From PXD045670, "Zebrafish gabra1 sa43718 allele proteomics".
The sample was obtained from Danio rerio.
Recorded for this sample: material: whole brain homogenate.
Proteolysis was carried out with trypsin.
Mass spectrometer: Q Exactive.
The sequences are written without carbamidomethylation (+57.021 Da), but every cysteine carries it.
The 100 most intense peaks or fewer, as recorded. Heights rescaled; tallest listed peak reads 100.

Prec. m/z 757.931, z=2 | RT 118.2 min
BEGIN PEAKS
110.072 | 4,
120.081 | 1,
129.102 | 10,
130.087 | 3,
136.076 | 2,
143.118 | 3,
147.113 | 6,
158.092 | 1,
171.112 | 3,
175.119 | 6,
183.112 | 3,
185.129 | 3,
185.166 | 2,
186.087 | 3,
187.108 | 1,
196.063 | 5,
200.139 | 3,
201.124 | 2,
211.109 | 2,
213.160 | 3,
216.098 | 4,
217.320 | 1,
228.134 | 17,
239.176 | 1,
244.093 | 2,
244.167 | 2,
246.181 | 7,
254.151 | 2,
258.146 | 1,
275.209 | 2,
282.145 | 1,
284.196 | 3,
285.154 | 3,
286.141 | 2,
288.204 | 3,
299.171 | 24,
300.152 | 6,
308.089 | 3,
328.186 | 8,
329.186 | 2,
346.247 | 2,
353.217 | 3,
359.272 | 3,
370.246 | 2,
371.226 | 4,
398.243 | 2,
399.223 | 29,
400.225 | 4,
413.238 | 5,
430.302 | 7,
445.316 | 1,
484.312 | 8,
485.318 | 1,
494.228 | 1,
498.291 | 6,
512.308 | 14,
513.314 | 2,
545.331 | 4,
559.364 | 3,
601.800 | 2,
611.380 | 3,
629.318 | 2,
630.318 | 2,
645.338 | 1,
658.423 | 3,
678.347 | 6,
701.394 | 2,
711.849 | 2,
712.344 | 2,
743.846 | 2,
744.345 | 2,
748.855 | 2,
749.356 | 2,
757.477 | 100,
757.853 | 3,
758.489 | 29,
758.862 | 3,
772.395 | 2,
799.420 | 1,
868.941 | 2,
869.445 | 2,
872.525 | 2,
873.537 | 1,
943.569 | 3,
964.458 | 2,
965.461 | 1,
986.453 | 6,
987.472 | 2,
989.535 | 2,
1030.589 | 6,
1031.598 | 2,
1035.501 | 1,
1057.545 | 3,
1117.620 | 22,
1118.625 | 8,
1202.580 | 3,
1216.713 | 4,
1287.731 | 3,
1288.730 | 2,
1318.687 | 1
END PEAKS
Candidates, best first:
1. INAVSSADVVNVAKK, probability 99%
Formula: C65H115N19O22
Monoisotopic mass: 1513.8464 Da
Source protein: Cytochrome b-c1 complex subunit 2, mitochondrial (uqcrc2b, Q6IQ59)
Matched peaks: y1-H2O 129.102, y1-NH3 130.087, y1 147.113, a2 200.139, b2-NH3 211.109, b2 228.134, int. AVS 258.146, y2 275.209, b3-NH3 282.145, int. ADV 286.141, b3 299.171, y3 346.247, a4 370.246, b4 398.243, y4 445.316, y5 559.364, y6 658.423, y14²⁺ 701.394, y8 872.525, y9 943.569, y10 1030.589, y10 isotope 1031.598, y11 1117.620, y11 isotope 1118.625, y12 1216.713, y13 1287.731, y13 isotope 1288.730